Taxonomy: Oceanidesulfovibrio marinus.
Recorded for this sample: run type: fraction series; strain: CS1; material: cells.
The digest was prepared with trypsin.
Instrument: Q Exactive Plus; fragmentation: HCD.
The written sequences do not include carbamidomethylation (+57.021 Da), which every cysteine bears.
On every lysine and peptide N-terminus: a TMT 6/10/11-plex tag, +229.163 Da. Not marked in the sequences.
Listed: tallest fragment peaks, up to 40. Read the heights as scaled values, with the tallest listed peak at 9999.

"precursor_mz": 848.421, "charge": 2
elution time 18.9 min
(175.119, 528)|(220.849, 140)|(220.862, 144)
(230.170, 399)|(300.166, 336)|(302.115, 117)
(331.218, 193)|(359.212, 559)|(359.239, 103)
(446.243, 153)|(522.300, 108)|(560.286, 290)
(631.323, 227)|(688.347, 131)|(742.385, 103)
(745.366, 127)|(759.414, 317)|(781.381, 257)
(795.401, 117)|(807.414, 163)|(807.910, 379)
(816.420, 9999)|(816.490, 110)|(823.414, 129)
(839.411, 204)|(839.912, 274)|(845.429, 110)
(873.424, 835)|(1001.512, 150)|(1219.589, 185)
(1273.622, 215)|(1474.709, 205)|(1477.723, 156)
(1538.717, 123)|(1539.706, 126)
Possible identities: {"ESNAGGQPGM[Oxidation]YLAR": "99%"}
Formula: C68[13C]4H115N20[15N]O24S
Explained intensity: 86%
From protein: Aldehyde ferredoxin oxidoreductase (DQK91_14670, A0A6P1ZDK1)
Position in protein: 87-100
Species: Oceanidesulfovibrio marinus
Peak identities:
816.420,p-CH4SO^2+
873.424,b7
359.212,b1
175.119,y1
230.170,intact tag
759.414,y7-CH4SO
560.286,b3
839.912,p-NH3^2+
631.323,b4
1273.622,y13-CH4SO
839.411,p-H2O^2+
331.218,a1
446.243,b2
1001.512,y10-CH4SO
688.347,b5
823.414,y7
745.366,b6
302.115,internal PGM[Oxidation]
845.429,a7
522.300,y4
359.239,y3